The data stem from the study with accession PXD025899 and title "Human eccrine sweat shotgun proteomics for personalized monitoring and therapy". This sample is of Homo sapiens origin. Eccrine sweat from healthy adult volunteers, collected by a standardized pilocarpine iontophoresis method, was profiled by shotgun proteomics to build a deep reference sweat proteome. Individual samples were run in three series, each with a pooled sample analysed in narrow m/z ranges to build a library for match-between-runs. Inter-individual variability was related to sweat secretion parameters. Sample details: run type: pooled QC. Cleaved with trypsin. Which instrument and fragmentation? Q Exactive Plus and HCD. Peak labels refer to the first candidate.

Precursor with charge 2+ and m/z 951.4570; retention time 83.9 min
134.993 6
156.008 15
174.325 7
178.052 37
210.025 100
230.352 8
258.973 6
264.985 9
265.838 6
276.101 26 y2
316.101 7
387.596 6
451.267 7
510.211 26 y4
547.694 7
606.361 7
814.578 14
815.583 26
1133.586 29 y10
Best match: DGPEQEIPVVQSIPHPC(cam)
ID confidence: 60%
Also possible: anything else, 40%